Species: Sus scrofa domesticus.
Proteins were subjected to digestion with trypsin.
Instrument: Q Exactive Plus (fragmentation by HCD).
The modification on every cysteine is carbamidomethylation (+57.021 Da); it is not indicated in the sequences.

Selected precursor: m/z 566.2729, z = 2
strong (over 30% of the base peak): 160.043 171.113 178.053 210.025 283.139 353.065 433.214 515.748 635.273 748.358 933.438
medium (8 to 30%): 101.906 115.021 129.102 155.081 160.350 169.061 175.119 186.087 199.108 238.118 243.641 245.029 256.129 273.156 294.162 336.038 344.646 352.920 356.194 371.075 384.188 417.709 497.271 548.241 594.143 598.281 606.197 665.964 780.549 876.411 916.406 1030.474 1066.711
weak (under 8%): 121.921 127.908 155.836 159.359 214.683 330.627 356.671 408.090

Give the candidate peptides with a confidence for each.
TPGQLSDGNSR (confident)

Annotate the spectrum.
y7+ at 748.358, y6+ at 635.273, y9+ at 933.438, y10++ at 515.748, y4+ at 433.214, a2+ at 171.113, int. PGQ at 283.139, y8+ at 876.411, b2+ at 199.108, y5+ at 548.241, b3+ at 256.129, b4+ at 384.188, int. GQ at 186.087, int. PG at 155.081, b3-H2O+ at 238.118, y1+ at 175.119, y9-NH3+ at 916.406, a4+ at 356.194, int. PGQLSD at 598.281, b5+ at 497.271

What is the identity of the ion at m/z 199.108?
That's b2+ at m/z 199.108, in other words the first 2 residues (TP), charge 1+.

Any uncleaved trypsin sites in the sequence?
Zero missed sites.

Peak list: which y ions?
y1, y4, y5, y6, y7, y8, y9 and y10.

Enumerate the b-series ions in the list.
b2, b3, b4 and b5.